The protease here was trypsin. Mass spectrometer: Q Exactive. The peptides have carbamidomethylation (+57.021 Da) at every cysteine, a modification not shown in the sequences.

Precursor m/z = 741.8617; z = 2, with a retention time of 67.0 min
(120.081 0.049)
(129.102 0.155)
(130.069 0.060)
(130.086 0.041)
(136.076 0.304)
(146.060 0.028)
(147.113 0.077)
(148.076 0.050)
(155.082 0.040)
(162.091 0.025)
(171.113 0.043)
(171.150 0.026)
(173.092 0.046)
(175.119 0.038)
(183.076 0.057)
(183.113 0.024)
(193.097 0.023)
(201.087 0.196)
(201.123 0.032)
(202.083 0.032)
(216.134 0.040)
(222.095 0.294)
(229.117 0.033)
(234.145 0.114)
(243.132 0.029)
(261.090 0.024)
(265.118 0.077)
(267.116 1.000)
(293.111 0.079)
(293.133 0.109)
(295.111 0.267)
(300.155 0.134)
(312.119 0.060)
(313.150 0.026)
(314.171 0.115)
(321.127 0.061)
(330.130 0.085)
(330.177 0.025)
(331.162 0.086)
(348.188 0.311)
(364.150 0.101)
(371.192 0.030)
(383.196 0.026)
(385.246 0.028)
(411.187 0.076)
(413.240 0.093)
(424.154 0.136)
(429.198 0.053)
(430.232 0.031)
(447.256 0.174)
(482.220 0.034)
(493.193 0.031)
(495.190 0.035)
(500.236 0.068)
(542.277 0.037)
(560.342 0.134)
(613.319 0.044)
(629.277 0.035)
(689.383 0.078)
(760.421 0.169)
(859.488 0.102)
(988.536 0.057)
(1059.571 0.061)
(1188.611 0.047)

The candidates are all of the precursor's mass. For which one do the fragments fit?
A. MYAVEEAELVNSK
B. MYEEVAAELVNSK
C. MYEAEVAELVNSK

Which one? C, MYEAEVAELVNSK.

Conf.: confident
Explained peaks: 129.102 = y1-H2O, 130.086 = y1-NH3, 136.076 = immonium Y, 147.113 = y1, 171.113 = int. VA, 173.092 = int. EA-CO, 183.076 = int. EA-H2O, 201.087 = int. EA, 201.123 = int. EV-CO, 202.083 = int. NS, 216.134 = y2-H2O, 229.117 = int. EV, 234.145 = y2, 243.132 = int. EL, 265.118 = int. YE-CO, 267.116 = a2, 293.111 = int. YE, 295.111 = b2, 300.155 = int. AEV, 312.119 = int. EAE-H2O, 314.171 = int. AEL, 330.130 = int. EAE, 330.177 = y3-H2O, 331.162 = y3-NH3, 348.188 = y3, 364.150 = int. YEA, 371.192 = int. AEVA, 413.240 = int. VAEL, 424.154 = b3, 429.198 = int. EAEV, 430.232 = y4-NH3, 447.256 = y4, 493.193 = int. YEAE, 495.190 = b4, 560.342 = y5, 689.383 = y6, 760.421 = y7, 859.488 = y8, 988.536 = y9, 1059.571 = y10, 1188.611 = y11